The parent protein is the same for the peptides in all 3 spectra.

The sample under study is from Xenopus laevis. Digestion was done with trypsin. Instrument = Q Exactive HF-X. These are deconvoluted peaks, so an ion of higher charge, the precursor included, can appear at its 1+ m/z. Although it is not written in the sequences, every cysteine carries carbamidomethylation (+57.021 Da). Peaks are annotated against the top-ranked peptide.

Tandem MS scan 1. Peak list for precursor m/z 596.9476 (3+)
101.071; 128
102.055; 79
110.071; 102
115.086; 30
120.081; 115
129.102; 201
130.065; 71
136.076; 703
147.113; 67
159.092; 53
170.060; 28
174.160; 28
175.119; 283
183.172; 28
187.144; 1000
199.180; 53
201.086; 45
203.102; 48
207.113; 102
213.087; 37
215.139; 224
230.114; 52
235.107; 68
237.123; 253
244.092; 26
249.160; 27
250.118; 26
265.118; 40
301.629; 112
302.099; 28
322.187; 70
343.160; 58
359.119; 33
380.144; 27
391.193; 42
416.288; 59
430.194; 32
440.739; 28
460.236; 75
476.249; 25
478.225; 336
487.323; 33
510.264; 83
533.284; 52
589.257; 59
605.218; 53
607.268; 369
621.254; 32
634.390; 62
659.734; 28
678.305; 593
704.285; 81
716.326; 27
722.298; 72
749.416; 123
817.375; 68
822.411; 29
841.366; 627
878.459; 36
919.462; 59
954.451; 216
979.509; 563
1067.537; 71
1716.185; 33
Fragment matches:
102.055 E immonium
136.076 Y immonium
175.119 y1
201.086 AE internal
207.113 YA-CO internal
235.107 YA internal
237.123 a2
244.092 GEG internal
265.118 b2
302.099 DGE internal
343.160 GEGV internal
359.119 DGEG internal
380.144 b3
391.193 y3
478.225 y4
589.257 y5-H2O
605.218 b6-H2O
607.268 y5
678.305 y6
704.285 b7-H2O
722.298 b7
817.375 b8-H2O
841.366 y7
954.451 y8
1067.537 y9
Best candidate: TYDGEGVILYAESTDR
Posterior probability: 99%

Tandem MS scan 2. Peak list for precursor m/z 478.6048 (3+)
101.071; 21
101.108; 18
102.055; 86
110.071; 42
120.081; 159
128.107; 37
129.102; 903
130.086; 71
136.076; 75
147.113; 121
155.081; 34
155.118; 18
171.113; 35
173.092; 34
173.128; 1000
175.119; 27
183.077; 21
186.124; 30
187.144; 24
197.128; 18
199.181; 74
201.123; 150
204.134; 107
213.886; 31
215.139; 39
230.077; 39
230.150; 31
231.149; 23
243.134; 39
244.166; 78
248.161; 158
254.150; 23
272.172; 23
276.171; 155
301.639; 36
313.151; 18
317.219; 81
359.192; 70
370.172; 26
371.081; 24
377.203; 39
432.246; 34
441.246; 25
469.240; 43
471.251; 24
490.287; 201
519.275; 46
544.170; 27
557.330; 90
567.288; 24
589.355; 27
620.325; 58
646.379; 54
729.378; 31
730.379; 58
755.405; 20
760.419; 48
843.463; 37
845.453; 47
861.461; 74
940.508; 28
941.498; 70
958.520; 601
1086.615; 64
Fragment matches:
101.108 K immonium
102.055 E immonium
120.081 F immonium
129.102 y1-H2O
130.086 y1-NH3
147.113 y1
173.128 a2
201.123 b2
215.139 LE-CO internal
230.150 y2-H2O
243.134 LE internal
248.161 y2
276.171 FK internal
313.151 PTN internal
359.192 y3-H2O
370.172 PTNG internal
377.203 y3
441.246 KPTN internal
469.240 PTNGV internal
471.251 y9-NH3^2+
490.287 y4
589.355 y5
646.379 y6
760.419 y7
843.463 y8-H2O
845.453 b8
861.461 y8
940.508 y9-H2O
941.498 y9-NH3
958.520 y9
1086.615 y10
Best candidate: SLFKPTNGVLETK
Posterior probability: 99%

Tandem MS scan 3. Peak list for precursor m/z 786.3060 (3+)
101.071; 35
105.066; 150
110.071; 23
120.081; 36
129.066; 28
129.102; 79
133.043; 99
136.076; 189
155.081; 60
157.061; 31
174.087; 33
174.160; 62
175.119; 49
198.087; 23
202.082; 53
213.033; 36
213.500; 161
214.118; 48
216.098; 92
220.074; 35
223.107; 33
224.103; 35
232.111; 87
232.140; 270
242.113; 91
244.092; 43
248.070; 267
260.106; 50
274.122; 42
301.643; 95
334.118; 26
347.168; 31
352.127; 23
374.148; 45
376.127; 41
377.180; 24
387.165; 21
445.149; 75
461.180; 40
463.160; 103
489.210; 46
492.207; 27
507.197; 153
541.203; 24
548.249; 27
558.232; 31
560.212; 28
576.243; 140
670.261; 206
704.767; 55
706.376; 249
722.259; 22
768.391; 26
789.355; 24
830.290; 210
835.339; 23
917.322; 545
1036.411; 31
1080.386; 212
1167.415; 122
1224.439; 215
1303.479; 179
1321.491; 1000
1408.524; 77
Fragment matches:
101.071 Q immonium
133.043 C(cam) immonium
136.076 Y immonium
155.081 PG internal
174.087 y3^2+
175.119 y1
198.087 SQ-H2O internal
202.082 NS internal
214.118 VN internal
216.098 SQ internal
220.074 a2
224.103 SPG-H2O internal
232.111 CV-CO internal
232.140 y2
242.113 SPG internal
248.070 b2
260.106 CV internal
274.122 IC internal
347.168 y3
374.148 CVN internal
376.127 CSQ internal
445.149 b4-H2O
461.180 CVNS internal
463.160 b4
489.210 CSQI internal
492.207 PGSYS internal
507.197 y4
548.249 a5
558.232 b5-H2O
576.243 b5
670.261 y5
704.767 y12^2+
830.290 y6
835.339 b7
917.322 y7
1036.411 b9
1080.386 y8
1167.415 y9
1224.439 y10
1303.479 y11-H2O
1321.491 y11
1408.524 y12
Best candidate: SCSQICVNSPGSYSCYCDGR
Posterior probability: 98%

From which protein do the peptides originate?
Vitamin K-dependent protein S (pros1.L, A0A8J0UCB6).

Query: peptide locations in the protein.
SCSQICVNSPGSYSCYCDGR (297-316), TYDGEGVILYAESTDR (378-393), SLFKPTNGVLETK (459-471).

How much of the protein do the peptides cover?
The peptides cover 49 of the 717 residues, i.e. 7%.